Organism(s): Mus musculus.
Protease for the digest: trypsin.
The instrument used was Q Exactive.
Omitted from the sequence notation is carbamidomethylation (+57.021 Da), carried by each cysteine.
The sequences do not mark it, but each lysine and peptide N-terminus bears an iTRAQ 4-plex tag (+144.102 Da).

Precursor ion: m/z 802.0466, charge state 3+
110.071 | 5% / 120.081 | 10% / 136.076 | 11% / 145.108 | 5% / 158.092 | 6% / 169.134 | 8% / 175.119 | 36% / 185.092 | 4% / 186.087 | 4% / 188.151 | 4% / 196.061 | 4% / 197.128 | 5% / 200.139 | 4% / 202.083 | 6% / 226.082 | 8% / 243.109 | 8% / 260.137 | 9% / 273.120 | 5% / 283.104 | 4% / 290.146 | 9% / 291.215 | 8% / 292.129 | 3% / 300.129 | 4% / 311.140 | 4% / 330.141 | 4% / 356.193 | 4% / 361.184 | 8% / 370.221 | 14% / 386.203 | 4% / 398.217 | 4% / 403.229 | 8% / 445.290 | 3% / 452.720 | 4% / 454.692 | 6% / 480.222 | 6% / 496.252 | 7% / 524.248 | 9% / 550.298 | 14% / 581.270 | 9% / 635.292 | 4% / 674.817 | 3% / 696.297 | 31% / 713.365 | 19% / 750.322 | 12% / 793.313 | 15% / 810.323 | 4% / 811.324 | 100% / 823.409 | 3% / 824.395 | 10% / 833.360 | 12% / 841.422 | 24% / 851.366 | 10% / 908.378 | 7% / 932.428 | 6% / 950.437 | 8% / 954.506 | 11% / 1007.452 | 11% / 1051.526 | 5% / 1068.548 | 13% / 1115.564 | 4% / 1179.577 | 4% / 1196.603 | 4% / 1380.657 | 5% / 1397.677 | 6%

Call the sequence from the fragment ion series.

The neutral mass is 2403.118 Da for the 3+ precursor at m/z 802.0466.

Series: y; read from: C-terminus; start: water plus a proton (19.018):
y1 175.119: +156.101 = R
y2 290.146: +115.027 = D
y3 403.229: +113.083 = L/I
y4 550.298: +147.069 = F
y5 713.365: +163.067 = Y
y6 841.422: +128.057 = Q
y7 954.506: +113.084 = L/I
y8 1068.548: +114.042 = N
y9 1196.603: +128.055 = Q
y11 1397.677: +201.074 = a mass that would fit N + S
From the final y ion to the whole peptide (MH+): 1006.45 = a gap that this step does not resolve

b ions in order from the N-terminus, measured from a proton (1.007):
b1 260.137: +259.130 = D with the terminal +144.10
b2 361.184: +101.047 = T
b3 524.248: +163.064 = Y
b4 581.270: +57.022 = G
b5 696.297: +115.027 = D
b6 811.324: +115.027 = D
b7 908.378: +97.054 = P
b8 1007.452: +99.074 = V

Sequence with mass gaps: DTYGDDPV<201.074>QNLQYFLDR. Read L as L or I.

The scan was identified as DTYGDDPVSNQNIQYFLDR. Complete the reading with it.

SN weighs 201.075, for the gap of 201.074.
Peptide mass: 2403.110 Da (calculated).

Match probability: 0.99
Marked peaks: {"immonium F": 120.08, "immonium Y": 136.08, "cleaved tag": 145.11, "y1-NH3": 158.09, "internal-PV-CO": 169.13, "y1": 175.12, "internal-PV": 197.13, "internal-SN": 202.08, "internal-NQ": 243.11, "b1": 260.14, "y2-NH3": 273.12, "y2": 290.15, "internal-QY": 292.13, "internal-YF": 311.14, "internal-SNQ": 330.14, "internal-QNI": 356.19, "b2": 361.18, "y3-NH3": 386.20, "y3": 403.23, "a3": 496.25, "b3": 524.25, "y4": 550.30, "b4": 581.27, "b5": 696.30, "y5": 713.37, "b6-H2O": 793.31, "b6": 811.32, "y6-H2O": 823.41, "y6-NH3": 824.40, "y6": 841.42, "b7": 908.38, "y16-NH3++": 932.43, "y7": 954.51, "b8": 1007.45, "y8-NH3": 1051.53, "y8": 1068.55, "y9-NH3": 1179.58, "y9": 1196.60, "y11-NH3": 1380.66, "y11": 1397.68}